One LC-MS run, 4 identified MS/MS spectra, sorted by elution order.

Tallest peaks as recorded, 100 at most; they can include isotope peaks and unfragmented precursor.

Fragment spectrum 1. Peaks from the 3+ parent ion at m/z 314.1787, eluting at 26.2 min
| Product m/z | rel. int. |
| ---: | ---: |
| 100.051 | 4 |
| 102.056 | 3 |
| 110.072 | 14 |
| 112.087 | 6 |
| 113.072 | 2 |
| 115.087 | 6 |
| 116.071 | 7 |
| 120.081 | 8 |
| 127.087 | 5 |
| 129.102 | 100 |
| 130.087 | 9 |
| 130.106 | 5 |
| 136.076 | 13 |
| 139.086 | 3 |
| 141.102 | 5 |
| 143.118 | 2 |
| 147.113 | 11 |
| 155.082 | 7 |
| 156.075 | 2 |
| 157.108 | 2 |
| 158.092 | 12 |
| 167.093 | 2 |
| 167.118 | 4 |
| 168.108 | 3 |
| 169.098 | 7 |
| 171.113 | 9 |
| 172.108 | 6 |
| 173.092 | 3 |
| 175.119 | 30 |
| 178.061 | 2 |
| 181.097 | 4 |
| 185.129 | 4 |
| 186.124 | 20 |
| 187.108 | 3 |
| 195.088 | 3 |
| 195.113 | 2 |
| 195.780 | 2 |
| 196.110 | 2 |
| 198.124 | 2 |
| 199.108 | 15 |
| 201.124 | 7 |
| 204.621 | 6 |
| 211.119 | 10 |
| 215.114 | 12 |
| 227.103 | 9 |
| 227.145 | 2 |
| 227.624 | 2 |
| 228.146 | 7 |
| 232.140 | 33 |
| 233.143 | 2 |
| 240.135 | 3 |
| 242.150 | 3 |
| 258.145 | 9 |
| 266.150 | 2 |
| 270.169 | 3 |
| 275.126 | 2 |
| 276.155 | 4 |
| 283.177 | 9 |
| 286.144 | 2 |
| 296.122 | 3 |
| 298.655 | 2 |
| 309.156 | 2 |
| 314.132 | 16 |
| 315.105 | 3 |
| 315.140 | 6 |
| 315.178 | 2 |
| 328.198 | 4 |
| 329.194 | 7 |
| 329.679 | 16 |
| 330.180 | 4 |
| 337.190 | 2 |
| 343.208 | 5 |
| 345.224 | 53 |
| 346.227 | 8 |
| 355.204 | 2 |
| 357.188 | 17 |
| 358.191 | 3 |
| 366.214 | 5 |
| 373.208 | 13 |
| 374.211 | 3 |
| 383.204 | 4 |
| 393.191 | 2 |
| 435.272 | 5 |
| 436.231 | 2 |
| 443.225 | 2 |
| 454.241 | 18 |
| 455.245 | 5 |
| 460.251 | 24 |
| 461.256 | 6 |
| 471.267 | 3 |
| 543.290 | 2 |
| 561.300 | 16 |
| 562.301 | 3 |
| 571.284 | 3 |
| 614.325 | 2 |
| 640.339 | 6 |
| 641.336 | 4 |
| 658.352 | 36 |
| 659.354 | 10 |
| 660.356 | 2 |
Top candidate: PGKPTDLGR
Posterior probability: 90%
Fragment assignments: immonium R-NH3 at 112.087 | a(2) at 127.087 | b(2) at 155.082 | y(1)-H2O at 157.108 | y(1)-NH3 at 158.092 | y(1) at 175.119 | y(2)-NH3 at 215.114 | y(2) at 232.140 | y(2) M+1 at 233.143 | b(3)-NH3 at 266.150 | b(3) at 283.177 | b(6)++ at 298.655 | y(3)-NH3 at 328.198 | y(6)++ at 329.679 | y(6)++ M+1 at 330.180 | y(3) at 345.224 | y(3) M+1 at 346.227 | y(4)-NH3 at 443.225 | y(4) at 460.251 | y(4) M+1 at 461.256 | y(5)-H2O at 543.290 | y(5) at 561.300 | y(5) M+1 at 562.301 | y(6)-H2O at 640.339 | y(6)-H2O M+1 at 641.336 | y(6) at 658.352 | y(6) M+1 at 659.354 | y(6) M+2 at 660.356

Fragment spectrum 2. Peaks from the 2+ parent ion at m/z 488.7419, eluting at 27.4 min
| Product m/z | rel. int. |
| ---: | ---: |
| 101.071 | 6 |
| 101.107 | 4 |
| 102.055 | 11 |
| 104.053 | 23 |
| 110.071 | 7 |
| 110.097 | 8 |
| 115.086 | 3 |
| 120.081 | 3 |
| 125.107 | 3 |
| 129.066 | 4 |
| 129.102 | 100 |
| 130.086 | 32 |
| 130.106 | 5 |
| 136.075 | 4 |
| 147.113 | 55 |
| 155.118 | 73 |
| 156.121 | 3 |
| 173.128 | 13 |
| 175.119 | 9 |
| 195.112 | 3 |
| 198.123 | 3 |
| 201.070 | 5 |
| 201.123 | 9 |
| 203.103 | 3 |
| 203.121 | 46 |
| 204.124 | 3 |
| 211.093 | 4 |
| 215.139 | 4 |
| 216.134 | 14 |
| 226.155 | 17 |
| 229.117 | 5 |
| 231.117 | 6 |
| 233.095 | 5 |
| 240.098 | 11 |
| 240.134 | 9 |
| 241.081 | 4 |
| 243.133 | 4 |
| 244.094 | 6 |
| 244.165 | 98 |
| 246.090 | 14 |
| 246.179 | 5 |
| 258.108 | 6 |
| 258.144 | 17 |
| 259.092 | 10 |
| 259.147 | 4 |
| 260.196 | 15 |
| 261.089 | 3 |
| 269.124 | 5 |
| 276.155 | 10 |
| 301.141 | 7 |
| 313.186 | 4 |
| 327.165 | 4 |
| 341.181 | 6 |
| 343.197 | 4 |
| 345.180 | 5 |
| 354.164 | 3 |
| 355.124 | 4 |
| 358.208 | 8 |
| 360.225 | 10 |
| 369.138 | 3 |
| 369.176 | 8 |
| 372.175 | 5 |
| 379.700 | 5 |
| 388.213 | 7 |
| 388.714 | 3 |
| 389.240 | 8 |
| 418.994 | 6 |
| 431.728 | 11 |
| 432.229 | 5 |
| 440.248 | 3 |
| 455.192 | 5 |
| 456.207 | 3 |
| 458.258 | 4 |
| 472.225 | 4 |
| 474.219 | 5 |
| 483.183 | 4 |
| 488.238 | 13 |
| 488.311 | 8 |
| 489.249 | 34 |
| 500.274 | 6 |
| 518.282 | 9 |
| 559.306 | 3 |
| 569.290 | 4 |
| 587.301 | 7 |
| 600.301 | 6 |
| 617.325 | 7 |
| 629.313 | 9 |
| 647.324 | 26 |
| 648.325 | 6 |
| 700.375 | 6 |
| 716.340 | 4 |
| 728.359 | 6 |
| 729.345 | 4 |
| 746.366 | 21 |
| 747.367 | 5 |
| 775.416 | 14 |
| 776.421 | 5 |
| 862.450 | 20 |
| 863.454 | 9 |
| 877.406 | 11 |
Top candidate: VMEQENVK
Posterior probability: 99%
Fragment assignments: immonium Q at 101.071 | immonium K at 101.107 | immonium E at 102.055 | immonium M at 104.053 | y(1)-H2O at 129.102 | y(1)-NH3 at 130.086 | y(1)-H2O M+1 at 130.106 | y(1) at 147.113 | a(2) at 203.121 | a(2) M+1 at 204.124 | b(2) at 231.117 | y(2) at 246.179 | y(3)-NH3 at 343.197 | y(3) at 360.225 | y(5)-NH3 at 600.301 | y(5) at 617.325 | y(6)-H2O at 728.359 | y(6)-NH3 at 729.345 | y(6) at 746.366 | y(6) M+1 at 747.367 | y(7) at 877.406

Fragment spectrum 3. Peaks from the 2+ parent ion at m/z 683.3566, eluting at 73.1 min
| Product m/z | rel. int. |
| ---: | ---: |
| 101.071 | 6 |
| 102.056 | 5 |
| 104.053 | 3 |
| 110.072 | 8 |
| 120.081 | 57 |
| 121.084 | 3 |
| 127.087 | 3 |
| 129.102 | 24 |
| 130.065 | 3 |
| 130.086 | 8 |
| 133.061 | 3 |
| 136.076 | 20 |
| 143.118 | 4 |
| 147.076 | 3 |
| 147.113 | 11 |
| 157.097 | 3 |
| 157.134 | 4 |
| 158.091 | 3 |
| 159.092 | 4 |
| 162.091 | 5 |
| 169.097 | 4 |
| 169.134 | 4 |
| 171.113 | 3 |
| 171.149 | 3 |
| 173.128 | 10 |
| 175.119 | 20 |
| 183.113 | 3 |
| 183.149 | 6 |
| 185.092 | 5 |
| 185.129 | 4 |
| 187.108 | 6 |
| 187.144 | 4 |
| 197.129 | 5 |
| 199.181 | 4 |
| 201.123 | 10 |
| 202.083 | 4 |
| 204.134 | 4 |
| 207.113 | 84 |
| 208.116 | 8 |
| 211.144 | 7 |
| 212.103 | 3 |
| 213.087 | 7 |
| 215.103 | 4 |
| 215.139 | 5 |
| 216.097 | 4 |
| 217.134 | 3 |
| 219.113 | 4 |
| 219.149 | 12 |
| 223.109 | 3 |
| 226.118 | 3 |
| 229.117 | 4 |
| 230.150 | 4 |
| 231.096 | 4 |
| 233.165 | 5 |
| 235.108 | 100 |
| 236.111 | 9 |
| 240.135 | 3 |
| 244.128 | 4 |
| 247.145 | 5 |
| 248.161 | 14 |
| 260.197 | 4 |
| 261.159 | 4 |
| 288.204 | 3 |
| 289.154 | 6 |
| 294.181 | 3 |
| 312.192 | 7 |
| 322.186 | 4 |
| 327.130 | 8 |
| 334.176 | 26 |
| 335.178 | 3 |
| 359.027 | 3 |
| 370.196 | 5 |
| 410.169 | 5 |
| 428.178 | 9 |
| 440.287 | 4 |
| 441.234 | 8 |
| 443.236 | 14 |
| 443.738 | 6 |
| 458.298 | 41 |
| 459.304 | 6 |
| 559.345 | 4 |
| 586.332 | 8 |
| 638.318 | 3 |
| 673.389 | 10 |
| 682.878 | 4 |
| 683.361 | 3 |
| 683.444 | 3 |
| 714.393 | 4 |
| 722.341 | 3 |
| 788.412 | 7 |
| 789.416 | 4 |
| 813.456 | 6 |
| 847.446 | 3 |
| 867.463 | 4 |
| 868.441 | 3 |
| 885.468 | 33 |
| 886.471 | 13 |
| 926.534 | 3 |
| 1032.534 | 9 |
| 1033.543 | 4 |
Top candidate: SFVFPDNTPLTK
Posterior probability: 99%
Fragment assignments: immonium F at 120.081 | immonium F M+1 at 121.084 | y(1)-H2O at 129.102 | y(1)-NH3 at 130.086 | y(1) at 147.113 | internal PL-CO at 183.149 | internal PD-CO at 185.092 | internal LT-CO at 187.144 | internal LT-H2O at 197.129 | a(2) at 207.113 | a(2) M+1 at 208.116 | internal PL at 211.144 | internal PD at 213.087 | internal LT at 215.139 | internal NT at 216.097 | internal FV-CO at 219.149 | y(2)-H2O at 230.150 | b(2) at 235.108 | b(2) M+1 at 236.111 | internal FV at 247.145 | y(2) at 248.161 | internal TPL-H2O at 294.181 | internal TPL at 312.192 | internal PDN at 327.130 | b(3) at 334.176 | b(3) M+1 at 335.178 | internal PDNT at 428.178 | y(4)-H2O at 440.287 | y(8)++ at 443.236 | y(8)++ M+1 at 443.738 | y(4) at 458.298 | y(4) M+1 at 459.304 | y(5) at 559.345 | internal PDNTPL at 638.318 | y(6) at 673.389 | precursor++ at 683.361 | y(7) at 788.412 | y(7) M+1 at 789.416 | y(8)-H2O at 867.463 | y(8)-NH3 at 868.441 | y(8) at 885.468 | y(8) M+1 at 886.471 | y(9) at 1032.534 | y(9) M+1 at 1033.543

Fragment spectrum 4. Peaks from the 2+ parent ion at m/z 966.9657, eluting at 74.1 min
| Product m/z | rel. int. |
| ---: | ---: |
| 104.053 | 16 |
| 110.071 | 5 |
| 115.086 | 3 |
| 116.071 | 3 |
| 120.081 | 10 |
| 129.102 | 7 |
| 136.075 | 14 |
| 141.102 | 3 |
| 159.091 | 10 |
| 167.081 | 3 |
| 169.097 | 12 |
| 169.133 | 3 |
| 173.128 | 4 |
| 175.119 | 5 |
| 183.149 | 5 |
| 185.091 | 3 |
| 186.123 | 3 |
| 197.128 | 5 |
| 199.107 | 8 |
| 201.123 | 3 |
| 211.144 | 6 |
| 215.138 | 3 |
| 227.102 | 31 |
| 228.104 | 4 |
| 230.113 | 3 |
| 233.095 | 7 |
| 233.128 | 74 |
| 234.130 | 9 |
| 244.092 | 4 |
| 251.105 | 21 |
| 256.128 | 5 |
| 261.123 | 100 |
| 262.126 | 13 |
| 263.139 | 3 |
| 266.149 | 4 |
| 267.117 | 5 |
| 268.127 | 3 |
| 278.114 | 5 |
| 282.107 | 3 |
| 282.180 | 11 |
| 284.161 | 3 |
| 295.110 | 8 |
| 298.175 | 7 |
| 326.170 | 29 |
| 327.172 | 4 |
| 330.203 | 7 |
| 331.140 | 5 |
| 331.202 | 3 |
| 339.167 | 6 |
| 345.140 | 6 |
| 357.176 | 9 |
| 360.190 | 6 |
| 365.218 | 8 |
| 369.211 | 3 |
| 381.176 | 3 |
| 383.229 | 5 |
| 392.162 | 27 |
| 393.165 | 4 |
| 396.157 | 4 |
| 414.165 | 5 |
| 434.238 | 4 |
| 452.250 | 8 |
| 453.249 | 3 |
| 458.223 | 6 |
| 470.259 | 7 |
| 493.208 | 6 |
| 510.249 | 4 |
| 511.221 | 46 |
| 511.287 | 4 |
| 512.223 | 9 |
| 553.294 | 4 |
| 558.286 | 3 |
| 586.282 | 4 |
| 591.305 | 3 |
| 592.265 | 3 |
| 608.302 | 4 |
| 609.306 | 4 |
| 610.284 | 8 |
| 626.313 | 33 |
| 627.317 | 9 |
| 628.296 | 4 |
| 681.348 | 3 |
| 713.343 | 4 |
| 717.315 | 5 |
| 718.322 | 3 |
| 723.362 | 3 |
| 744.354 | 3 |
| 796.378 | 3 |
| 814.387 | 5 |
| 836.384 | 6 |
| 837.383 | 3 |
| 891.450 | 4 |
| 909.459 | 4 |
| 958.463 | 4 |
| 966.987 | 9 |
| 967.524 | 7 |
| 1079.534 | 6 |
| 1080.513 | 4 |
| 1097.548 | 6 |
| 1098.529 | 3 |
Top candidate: TSPALTQDPSVPEVPYMT
Posterior probability: 99%
Fragment assignments: immonium M at 104.053 | immonium Y at 136.075 | y(2)-H2O at 233.095 | y(2) at 251.105 | internal SPA at 256.128 | internal PSV-H2O at 266.149 | b(3)-H2O at 268.127 | internal PAL at 282.180 | internal PSV at 284.161 | internal VPE at 326.170 | internal VPE M+1 at 327.172 | b(4)-H2O at 339.167 | internal TQD at 345.140 | b(4) at 357.176 | internal VPY at 360.190 | internal SPAL at 369.211 | internal PALT at 383.229 | internal PYM at 392.162 | internal PYM M+1 at 393.165 | y(3)-H2O at 396.157 | y(3) at 414.165 | b(5)-H2O at 452.250 | internal LTQD at 458.223 | b(5) at 470.259 | y(4)-H2O at 493.208 | y(4) at 511.221 | internal PALTQ at 511.287 | y(4) M+1 at 512.223 | b(6)-H2O at 553.294 | internal PEVPY at 586.282 | y(5) at 610.284 | internal PALTQD at 626.313 | internal PALTQD M+1 at 627.317 | b(7)-H2O at 681.348 | b(8)-H2O at 796.378 | b(8) at 814.387 | y(7) at 836.384 | y(7) M+1 at 837.383 | precursor-NH3++ at 958.463 | b(11)-H2O at 1079.534 | b(11)-NH3 at 1080.513 | b(11) at 1097.548

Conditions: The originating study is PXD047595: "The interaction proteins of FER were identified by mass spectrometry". The sample under study is from Arabidopsis thaliana. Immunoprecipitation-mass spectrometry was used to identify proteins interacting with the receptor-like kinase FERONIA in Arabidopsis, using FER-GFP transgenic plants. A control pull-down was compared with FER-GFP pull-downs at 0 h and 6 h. Recorded for this sample: genotype: FER-GFP transgenic; treatment: FER-GFP pull-down. The enzyme used for digestion was trypsin. Data were collected with HCD fragmentation on Q Exactive Plus.